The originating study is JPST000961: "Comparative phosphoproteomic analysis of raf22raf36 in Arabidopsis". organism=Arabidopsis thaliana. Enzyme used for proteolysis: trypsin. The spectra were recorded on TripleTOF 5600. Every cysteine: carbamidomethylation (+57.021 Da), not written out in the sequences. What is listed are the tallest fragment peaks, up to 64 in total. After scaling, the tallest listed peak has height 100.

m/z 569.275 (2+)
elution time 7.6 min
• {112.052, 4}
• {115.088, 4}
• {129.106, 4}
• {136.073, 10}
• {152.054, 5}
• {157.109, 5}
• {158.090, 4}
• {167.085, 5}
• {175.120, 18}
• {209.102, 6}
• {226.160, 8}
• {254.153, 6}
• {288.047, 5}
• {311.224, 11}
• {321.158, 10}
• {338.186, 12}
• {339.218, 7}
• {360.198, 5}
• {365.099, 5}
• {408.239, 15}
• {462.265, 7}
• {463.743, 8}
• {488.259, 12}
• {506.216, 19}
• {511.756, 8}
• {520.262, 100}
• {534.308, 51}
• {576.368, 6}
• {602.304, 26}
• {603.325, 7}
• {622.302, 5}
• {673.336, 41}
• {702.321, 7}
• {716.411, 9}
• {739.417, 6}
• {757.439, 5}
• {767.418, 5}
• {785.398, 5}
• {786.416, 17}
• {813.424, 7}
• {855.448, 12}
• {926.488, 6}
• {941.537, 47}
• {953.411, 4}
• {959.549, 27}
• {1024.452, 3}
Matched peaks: 673.336: y6, 602.304: y5, 175.120: y1, 786.416: y7, 488.259: y4, 855.448: y8-H3PO4, 463.743: y9-H3PO4++, 254.153: b3-H3PO4, 926.488: y9-H3PO4, 360.198: y3, 157.109: y1-H2O, 158.090: y1-NH3, 953.411: y8, 1024.452: y9
Proposed peptides:
- LAS(+79.97)LANQNAR (99%)
Modifications: phosphorylation on S3; Elemental formula: C43H77N16O18P; Monoisotopic mass: 1136.5339 Da; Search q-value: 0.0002; Measured neutral mass: 1136.535 Da